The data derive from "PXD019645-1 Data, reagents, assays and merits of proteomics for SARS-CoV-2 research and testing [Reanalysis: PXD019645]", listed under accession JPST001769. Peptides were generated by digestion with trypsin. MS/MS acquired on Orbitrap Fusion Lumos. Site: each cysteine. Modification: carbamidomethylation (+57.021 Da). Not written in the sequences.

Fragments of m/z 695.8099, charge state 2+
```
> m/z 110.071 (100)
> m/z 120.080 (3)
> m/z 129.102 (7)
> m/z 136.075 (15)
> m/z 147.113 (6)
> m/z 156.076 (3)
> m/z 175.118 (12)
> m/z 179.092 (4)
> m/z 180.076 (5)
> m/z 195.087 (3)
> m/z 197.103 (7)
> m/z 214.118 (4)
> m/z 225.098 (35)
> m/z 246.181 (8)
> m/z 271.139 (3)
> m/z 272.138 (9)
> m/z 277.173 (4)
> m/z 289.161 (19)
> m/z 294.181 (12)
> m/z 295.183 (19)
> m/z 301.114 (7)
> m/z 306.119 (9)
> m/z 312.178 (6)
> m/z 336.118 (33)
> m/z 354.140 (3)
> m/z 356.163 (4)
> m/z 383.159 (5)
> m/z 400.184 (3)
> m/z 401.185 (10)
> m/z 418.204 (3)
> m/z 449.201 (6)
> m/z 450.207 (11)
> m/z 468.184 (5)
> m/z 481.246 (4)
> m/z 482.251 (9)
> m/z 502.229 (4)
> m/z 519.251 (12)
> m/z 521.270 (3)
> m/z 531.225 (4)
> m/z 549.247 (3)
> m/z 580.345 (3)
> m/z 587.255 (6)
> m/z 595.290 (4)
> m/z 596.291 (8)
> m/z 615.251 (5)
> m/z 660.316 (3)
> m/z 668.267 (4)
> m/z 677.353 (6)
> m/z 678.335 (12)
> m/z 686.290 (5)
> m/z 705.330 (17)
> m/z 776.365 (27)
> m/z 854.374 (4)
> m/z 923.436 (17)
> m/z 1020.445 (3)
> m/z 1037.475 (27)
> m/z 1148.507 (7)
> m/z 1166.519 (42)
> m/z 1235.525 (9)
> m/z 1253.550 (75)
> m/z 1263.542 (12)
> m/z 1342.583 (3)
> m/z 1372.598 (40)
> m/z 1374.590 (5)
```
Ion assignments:
imm H	110.07
imm F	120.08
y(1)+	175.12
a(2)+	197.10
b(2)+	225.10
y(2)-NH3+	272.14
y(2)+	289.16
b(3)+	354.14
y(3)+	418.20
b(4)+	468.18
y(4)-NH3+	502.23
y(4)+	519.25
a(5)+	587.26
b(5)+	615.25
b(6)+	686.29
y(5)+	705.33
y(6)+	776.37
y(7)+	923.44
y(8)-NH3+	1020.45
y(8)+	1037.48
y(9)-H2O+	1148.51
y(9)+	1166.52
y(10)+	1253.55
Likeliest peptide: HSENFAWTENR (confidence 0.99)
PTMs: none | Error: -0.7 ppm | Matched intensity: 58% | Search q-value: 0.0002 | Order not shown by the fragments: none